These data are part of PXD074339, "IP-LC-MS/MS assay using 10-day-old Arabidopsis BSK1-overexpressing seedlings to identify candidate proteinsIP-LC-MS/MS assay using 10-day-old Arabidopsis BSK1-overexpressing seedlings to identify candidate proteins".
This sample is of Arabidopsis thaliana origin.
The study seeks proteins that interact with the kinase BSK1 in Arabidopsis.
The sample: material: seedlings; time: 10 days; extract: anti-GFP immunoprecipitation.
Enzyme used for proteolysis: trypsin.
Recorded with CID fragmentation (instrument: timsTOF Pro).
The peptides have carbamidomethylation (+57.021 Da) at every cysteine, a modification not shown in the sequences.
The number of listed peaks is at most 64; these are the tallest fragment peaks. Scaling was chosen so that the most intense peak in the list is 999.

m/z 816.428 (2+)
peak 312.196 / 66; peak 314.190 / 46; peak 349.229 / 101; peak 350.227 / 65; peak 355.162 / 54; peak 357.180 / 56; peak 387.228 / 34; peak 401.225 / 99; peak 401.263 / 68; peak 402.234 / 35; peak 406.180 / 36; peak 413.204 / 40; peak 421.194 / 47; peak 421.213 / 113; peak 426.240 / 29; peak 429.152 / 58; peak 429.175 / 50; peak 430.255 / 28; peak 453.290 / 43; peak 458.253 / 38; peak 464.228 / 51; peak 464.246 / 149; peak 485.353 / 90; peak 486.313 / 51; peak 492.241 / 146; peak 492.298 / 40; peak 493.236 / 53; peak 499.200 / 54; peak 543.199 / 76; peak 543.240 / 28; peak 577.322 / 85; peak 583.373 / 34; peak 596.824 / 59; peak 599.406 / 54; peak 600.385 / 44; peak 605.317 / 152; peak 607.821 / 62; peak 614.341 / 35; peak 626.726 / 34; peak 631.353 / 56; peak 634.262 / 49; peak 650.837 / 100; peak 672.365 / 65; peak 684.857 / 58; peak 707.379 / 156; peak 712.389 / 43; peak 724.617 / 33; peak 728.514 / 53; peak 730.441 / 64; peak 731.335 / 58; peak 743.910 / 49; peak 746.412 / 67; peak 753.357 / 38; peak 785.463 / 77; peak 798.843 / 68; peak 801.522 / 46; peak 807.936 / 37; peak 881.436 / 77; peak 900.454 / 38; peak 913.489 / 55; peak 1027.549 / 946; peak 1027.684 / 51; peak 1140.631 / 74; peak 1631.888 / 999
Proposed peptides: {"FALCLPSDENPLKK": "90%"}
PTMs: only the fixed ones
Explained intensity: 29%
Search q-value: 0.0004
Observed mass: 1630.841 Da
Order not fixed by the main ion series: F1-A2, P6-N10, P11-K14
What each peak is:
peak 312.196 / 66 "?"; peak 314.190 / 46 "b3-H2O"; peak 349.229 / 101 "?"; peak 350.227 / 65 "?"; peak 355.162 / 54 "?"; peak 357.180 / 56 "?"; peak 387.228 / 34 "?"; peak 401.225 / 99 "?"; peak 401.263 / 68 "?"; peak 402.234 / 35 "?"; peak 406.180 / 36 "?"; peak 413.204 / 40 "internal LPSD"; peak 421.194 / 47 "?"; peak 421.213 / 113 "?"; peak 426.240 / 29 "?"; peak 429.152 / 58 "?"; peak 429.175 / 50 "?"; peak 430.255 / 28 "?"; peak 453.290 / 43 "?"; peak 458.253 / 38 "?"; peak 464.228 / 51 "?"; peak 464.246 / 149 "?"; peak 485.353 / 90 "y4"; peak 486.313 / 51 "?"; peak 492.241 / 146 "?"; peak 492.298 / 40 "?"; peak 493.236 / 53 "?"; peak 499.200 / 54 "?"; peak 543.199 / 76 "?"; peak 543.240 / 28 "?"; peak 577.322 / 85 "a5"; peak 583.373 / 34 "?"; peak 596.824 / 59 "?"; peak 599.406 / 54 "?"; peak 600.385 / 44 "?"; peak 605.317 / 152 "b5"; peak 607.821 / 62 "?"; peak 614.341 / 35 "?"; peak 626.726 / 34 "?"; peak 631.353 / 56 "?"; peak 634.262 / 49 "?"; peak 650.837 / 100 "y11++"; peak 672.365 / 65 "?"; peak 684.857 / 58 "?"; peak 707.379 / 156 "y12++"; peak 712.389 / 43 "?"; peak 724.617 / 33 "?"; peak 728.514 / 53 "?"; peak 730.441 / 64 "?"; peak 731.335 / 58 "?"; peak 743.910 / 49 "?"; peak 746.412 / 67 "?"; peak 753.357 / 38 "?"; peak 785.463 / 77 "?"; peak 798.843 / 68 "?"; peak 801.522 / 46 "?"; peak 807.936 / 37 "?"; peak 881.436 / 77 "?"; peak 900.454 / 38 "?"; peak 913.489 / 55 "?"; peak 1027.549 / 946 "y9"; peak 1027.684 / 51 "?"; peak 1140.631 / 74 "y10"; peak 1631.888 / 999 "?"